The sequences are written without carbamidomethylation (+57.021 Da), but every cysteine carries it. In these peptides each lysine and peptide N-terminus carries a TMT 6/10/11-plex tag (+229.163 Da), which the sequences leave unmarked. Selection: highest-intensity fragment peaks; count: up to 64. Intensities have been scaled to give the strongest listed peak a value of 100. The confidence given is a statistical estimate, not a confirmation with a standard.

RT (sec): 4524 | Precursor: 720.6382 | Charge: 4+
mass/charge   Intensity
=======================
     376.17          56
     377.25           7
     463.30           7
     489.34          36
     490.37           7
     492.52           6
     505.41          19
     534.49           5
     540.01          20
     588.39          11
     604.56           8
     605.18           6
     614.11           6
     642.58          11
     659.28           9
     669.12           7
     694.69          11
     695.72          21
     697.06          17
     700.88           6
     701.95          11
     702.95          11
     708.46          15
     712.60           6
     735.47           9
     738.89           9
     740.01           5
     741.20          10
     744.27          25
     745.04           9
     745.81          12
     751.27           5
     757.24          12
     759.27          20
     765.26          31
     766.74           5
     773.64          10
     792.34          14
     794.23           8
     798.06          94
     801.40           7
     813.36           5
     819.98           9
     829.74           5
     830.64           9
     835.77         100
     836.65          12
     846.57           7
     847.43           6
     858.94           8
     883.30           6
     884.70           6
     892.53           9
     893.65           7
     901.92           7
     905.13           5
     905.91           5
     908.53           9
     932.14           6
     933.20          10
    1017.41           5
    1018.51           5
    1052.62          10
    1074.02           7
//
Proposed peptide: SMVLDAYSEYVNNFSTAVAVLK (probable, 90%)
Modified residues: only the fixed ones | Calculated mass: 2878.5192 Da | Intensity explained: 27% | Cleavages seen: 9 of 21 | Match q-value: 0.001 | Protein: Rho guanine nucleotide exchange factor 10 (ARHGEF10, O15013) | Taxon: Homo sapiens | Neutral mass: 2878.524 Da
Fragment annotation: [(376.17, "y1"), (489.34, "y2"), (744.27, "b11^2"), (697.06, "y11^2"), (792.34, "b12-H2O^2"), (588.39, "y3"), (1052.62, "b17-H2O^2"), (892.53, "y14^2"), (659.28, "y4"), (735.47, "b11-H2O^2"), (846.57, "b6"), (377.25, "y1 isotope"), (490.37, "y2 isotope"), (801.40, "b12^2"), (932.14, "b14^2")]

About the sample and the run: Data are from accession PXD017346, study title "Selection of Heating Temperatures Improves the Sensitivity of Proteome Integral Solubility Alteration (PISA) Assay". Material from Homo sapiens was analysed. Sample details: material: cell line lysate. The proteins had been digested by trypsin. These are CID spectra acquired on Orbitrap Fusion. MS2 resolution: low (0.5 m/z tolerance).